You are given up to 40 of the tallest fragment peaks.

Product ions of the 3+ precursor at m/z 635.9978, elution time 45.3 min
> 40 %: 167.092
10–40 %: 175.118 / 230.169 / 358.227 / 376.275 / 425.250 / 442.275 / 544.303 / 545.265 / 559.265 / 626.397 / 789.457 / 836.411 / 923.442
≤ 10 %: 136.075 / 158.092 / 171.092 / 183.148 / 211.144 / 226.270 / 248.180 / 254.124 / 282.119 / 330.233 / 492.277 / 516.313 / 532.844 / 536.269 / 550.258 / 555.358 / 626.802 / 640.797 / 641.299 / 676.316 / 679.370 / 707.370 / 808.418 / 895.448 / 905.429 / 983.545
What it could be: {"[TMT6plex]-QWYESH[Carbamidomethyl]YALPLGR": "high, 90%"}
Mods: a TMT 6/10/11-plex tag on the N-terminus and carbamidomethylation on H6; Precursor mass error: -1.1 ppm; Share of listed intensity explained: 67%; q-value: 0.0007; Protein: Small ribosomal subunit protein eS8 (RPS8, P62241); Residues: 111-123; Taxon: Homo sapiens; Neutral mass: 1904.972 Da; Order taken from the database: P10-G12
Ions assigned: y1+ +R 175.118 | y4+ +PLG 442.275 | y5+ +L 555.358 | y6+ +A 626.397 | y7+ +Y 789.457 | y8+ +H[Carbamidomethyl] 983.545 | y8++ 492.277 | b1+ +[TMT6plex]-Q 358.227 | b2+ +W 544.303 | b3+ +Y 707.370 | b4+ +E 836.411 | b5+ +S 923.442 | b6++ +H[Carbamidomethyl] 559.265 | b7++ +Y 640.797 | b8++ +A 676.316 | y1-NH3+ 158.092 | y4-NH3+ 425.250 | b5-H2O+ 905.429 | b6-H2O++ 550.258 | a1+ 330.233 | a2+ 516.313 | a3+ 679.370 | a4+ 808.418 | a5+ 895.448 | int(LP-CO) 183.148 | int(LP) 211.144 | int(SH[Carbamidomethyl]-CO) 254.124 | int(SH[Carbamidomethyl]) 282.119 | Imm-Y 136.075 | intact tag 230.169 | b7++ 13C 641.299

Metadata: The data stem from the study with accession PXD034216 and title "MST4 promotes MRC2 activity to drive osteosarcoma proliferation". Organism of origin: Homo sapiens. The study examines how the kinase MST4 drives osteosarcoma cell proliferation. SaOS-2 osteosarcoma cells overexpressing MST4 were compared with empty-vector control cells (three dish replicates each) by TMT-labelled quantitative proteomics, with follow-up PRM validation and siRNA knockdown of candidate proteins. Recorded for this sample: strain: SaOS-2; material: osteosarcoma cells; tmt mix: MST4 overexpression and empty vector control, three replicates each. Enzyme: trypsin. Precursors were fragmented using HCD; instrument: Orbitrap Fusion.